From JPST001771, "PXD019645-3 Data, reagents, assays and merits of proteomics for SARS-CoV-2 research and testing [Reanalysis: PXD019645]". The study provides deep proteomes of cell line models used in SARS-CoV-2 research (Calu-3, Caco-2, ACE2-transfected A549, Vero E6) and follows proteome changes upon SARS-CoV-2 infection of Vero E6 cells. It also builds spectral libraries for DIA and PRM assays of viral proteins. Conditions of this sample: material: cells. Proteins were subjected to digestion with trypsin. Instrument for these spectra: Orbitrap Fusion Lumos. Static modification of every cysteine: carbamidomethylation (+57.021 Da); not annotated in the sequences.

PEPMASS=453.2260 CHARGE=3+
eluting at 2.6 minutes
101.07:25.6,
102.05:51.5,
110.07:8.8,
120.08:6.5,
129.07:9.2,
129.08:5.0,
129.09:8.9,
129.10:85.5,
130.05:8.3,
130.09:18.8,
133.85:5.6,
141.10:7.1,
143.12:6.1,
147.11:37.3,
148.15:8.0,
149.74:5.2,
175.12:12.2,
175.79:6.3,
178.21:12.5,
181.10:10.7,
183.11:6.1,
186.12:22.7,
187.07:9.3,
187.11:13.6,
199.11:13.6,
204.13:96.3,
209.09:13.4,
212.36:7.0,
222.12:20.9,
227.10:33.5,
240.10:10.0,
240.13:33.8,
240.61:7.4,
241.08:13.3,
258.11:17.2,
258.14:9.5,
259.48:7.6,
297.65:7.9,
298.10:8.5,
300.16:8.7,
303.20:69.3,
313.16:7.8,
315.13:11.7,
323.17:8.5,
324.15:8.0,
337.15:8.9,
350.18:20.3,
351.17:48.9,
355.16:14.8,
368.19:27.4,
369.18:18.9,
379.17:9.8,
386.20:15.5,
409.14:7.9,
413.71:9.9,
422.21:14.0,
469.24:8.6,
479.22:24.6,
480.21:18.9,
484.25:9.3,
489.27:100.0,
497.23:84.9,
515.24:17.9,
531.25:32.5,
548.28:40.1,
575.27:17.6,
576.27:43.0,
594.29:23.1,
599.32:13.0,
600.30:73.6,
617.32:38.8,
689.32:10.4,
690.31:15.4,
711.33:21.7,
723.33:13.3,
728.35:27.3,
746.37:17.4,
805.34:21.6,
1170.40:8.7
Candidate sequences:
1) EKQEPEQGEVGK - 99%
Mods: none | Formula: C56H92N16O23 | Monoisotopic mass: 1356.6521 Da | Error: +3.0 ppm | Intensity explained: 65% | Cleavages seen: 9 of 11 | Neutral mass: 1356.656 Da | Order not fixed by the main ion series: E1-K2, G8-E9
Peak annotations:
| m/z | ion |
|---|---|
| 101.07 | imm. Q |
| 102.05 | a1 |
| 129.10 | y1-H2O |
| 130.09 | y1-NH3 |
| 147.11 | y1 |
| 186.12 | y2-H2O |
| 187.07 | int. GE |
| 187.11 | y2-NH3 |
| 199.11 | int. EP-CO |
| 204.13 | y2 |
| 209.09 | int. EP-H2O |
| 227.10 | int. EP |
| 240.10 | int. QE-H2O |
| 240.13 | b2-H2O |
| 258.11 | int. QE |
| 258.14 | b2 |
| 297.65 | b5-H2O++ |
| 300.16 | y6-H2O++ |
| 303.20 | y3 |
| 315.13 | int. EQG |
| 337.15 | int. QEP-H2O |
| 355.16 | int. QEP |
| 368.19 | b3-H2O |
| 369.18 | b3-NH3 |
| 386.20 | b3 |
| 422.21 | y8++ |
| 489.27 | y5 |
| 497.23 | b4-H2O |
| 515.24 | b4 |
| 594.29 | b5-H2O |
| 599.32 | y6-H2O |
| 600.30 | y6-NH3 |
| 617.32 | y6 |
| 723.33 | b6-H2O |
| 728.35 | y7-H2O |
| 746.37 | y7 |